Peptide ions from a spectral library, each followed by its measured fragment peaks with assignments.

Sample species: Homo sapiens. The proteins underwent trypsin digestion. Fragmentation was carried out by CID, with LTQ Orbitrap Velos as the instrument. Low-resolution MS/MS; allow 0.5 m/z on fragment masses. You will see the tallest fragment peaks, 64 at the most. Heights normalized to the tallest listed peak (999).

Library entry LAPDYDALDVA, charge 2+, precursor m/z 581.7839
187.0  109
304.3  112 y3
334.3  86
378.3  83
399.1  73
417.2  98 y4
469.1  61
474.5  64
476.2  54
488.2  234
489.4  59
495.5  60
513.7  70
514.6  116
517.2  73
522.4  69
523.5  104
526.2  60
529.0  82
530.5  65
534.0  90
536.3  95
537.5  999
542.3  83 b5-H2O
543.7  74
546.4  176
547.6  121
550.2  93
551.9  87
553.3  54
554.6  102
555.8  72
559.4  86
560.3  413 b5
561.3  125 b5 iso1
562.4  61
563.5  153
564.3  653
565.2  230
566.2  142
568.3  54
569.9  143
570.8  133
571.7  54
572.7  257 p-H2O^2+
573.5  438
575.9  213
603.4  259 y6
604.6  60 y6 iso1
642.3  57
675.3  110 b6
746.5  122 b7
791.2  67
819.7  63
859.5  253 b8
860.5  272
888.7  56
889.6  76
890.7  61
974.5  290 b9
975.5  427
978.7  53
1073.7  96 b10
1074.6  70 b10 iso1
P(correct): 99%

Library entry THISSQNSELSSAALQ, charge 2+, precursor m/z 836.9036
260.1  124 y2
430.4  125
559.5  148
573.2  143
586.5  113
609.4  119
619.6  153
621.4  119
622.6  205
636.4  117 b6-H2O
641.3  147
654.3  296 b6
655.2  252
663.1  220
667.4  122
681.1  144
687.3  148
689.7  735 y7
693.3  173
698.6  677
700.3  252
701.4  163
707.4  452 b14^2+
708.2  470
718.7  179
728.7  266
733.5  136
737.2  371
746.3  538
747.5  126
751.2  118 b7-NH3
754.9  484
755.5  556
757.7  140
764.2  999 b15^2+
803.0  260
806.9  116
811.2  140
813.5  192
814.8  222
817.1  137
818.4  544 y8
819.4  909
823.2  173
825.5  112
827.7  533 p-H2O^2+
828.8  180
855.7  136 b8
886.8  269
905.5  342 y9
970.5  420
979.1  122
984.6  360 b9
997.6  286
1097.8  589 b10
1098.8  237 b10 iso1
1166.8  125 b11-H2O
1184.7  357 b11
1342.7  320 b13
1343.8  129 b13 iso1
1413.7  467 b14
1414.9  462 b14 iso1
1526.8  281 b15
1528.0  367
P(correct): 99%

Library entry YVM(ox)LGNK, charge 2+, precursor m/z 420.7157
129.2  31
135.9  135
235.0  597 a2
236.2  71
242.2  31
260.2  47
261.2  41
263.1  244 b2
264.2  30
274.2  31
283.1  35
318.1  103 y3
319.2  28
338.1  63
348.2  30
353.7  41
371.1  36
374.3  28
375.0  32
376.1  34
377.1  45
380.5  26
383.8  50
387.0  34
388.7  156
389.4  34
391.2  42
393.3  32
394.4  59
395.4  30
396.2  52
398.1  69
399.2  31
402.0  57
403.2  275
404.1  70
405.7  33
408.6  268
410.1  245 b3
412.0  580 p-H2O^2+
414.3  84 y4-NH3
415.0  316
431.2  206 y4
432.2  45 y4 iso1
438.0  30
480.2  48
486.0  31
491.4  49
495.2  39
500.4  72
501.5  30
502.3  69
505.4  42
514.4  50
523.2  72 b4
524.0  37
526.9  28
529.9  38
578.3  999 y5
579.3  295 y5 iso1
580.3  31
600.5  72
677.5  100 y6
695.4  43
P(correct): 99%